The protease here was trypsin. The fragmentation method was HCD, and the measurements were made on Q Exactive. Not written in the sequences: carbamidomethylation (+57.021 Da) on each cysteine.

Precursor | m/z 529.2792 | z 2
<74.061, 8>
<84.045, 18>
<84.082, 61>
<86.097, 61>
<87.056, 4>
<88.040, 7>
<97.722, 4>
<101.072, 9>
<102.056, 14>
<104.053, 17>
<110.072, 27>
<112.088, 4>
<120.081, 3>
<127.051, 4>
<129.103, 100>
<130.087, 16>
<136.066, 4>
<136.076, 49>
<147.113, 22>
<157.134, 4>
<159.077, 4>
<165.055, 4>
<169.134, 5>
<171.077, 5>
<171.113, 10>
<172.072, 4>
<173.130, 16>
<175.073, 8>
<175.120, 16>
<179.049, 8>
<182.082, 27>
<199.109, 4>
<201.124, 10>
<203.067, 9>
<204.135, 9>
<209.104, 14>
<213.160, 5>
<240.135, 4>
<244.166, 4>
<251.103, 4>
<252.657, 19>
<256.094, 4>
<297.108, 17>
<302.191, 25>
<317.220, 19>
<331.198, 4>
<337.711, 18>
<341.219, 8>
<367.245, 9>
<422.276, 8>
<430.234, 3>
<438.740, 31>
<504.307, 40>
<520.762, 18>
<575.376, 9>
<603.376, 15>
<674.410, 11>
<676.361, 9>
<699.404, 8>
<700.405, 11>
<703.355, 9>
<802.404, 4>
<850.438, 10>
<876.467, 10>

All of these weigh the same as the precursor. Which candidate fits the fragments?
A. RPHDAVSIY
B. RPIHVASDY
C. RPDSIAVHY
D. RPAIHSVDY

Select B (RPIHVASDY). A count of matched b and y ions gives 4 for A, 11 for B, 3 for C and 4 for D.

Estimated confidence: 0.98
Assigned peaks:
immonium L/I	86.097
immonium D	88.040
immonium H	110.072
immonium R-NH3	112.088
immonium Y	136.076
internal AS	159.077
internal VA	171.113
internal SD-CO	175.073
y1+	182.082
internal SD	203.067
b4++	252.657
y2+	297.108
b5++	302.191
b6++	337.711
b3+	367.245
b8++	438.740
b4+	504.307
prec-NH3++	520.762
b5+	603.376
b6+	674.410
b8+	876.467